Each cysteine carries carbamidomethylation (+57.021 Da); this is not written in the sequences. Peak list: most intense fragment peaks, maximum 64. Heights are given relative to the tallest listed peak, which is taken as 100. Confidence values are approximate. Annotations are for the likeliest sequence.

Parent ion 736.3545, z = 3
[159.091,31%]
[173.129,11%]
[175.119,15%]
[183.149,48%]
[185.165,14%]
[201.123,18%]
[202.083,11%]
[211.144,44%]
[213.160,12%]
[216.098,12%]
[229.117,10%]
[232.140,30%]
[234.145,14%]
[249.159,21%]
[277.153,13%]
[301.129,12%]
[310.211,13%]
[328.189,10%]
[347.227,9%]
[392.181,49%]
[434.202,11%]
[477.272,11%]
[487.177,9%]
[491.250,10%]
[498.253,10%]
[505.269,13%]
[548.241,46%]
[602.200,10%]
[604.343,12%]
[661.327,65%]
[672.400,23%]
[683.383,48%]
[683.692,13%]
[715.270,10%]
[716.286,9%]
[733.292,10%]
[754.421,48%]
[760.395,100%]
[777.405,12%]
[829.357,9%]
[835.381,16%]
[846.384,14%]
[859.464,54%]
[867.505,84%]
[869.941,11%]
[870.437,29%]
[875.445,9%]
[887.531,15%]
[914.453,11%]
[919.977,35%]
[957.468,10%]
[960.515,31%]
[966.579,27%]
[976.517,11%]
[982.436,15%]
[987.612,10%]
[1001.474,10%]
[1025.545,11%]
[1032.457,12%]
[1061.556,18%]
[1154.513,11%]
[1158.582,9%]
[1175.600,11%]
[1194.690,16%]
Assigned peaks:
y1: 175.119
y2: 232.140
y4: 434.202
y5: 548.241
y6: 661.327
y7: 760.395
y8: 859.464
y9: 960.515
y10: 1061.556
y11: 1175.600
b7: 733.292
b8: 846.384
b9: 1032.457
y11-NH3: 1158.582
b5-H2O: 487.177
b6-H2O: 602.200
b8-NH3: 829.357
imm(W): 159.091
Suggested sequence: ESSNSDIIWNTTVVINSDGR (0.99)
Elemental formula: C92H147N27O36
Calculated monoisotopic mass: 2206.0502 Da
Precursor mass error: -3.9 ppm
Bonds covered: 12 of 19
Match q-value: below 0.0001
Protein match: Beta-ureidopropionase (100113520, A0A7M7G525)
Protein positions: 164-183
Species: Nasonia vitripennis
Order not fixed by the main ion series: E1-I7, S17-D18

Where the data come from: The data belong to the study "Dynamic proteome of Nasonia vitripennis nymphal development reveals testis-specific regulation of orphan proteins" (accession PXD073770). Origin (species): Nasonia vitripennis. The proteins were cleaved with trypsin. These spectra were measured on Q Exactive HF.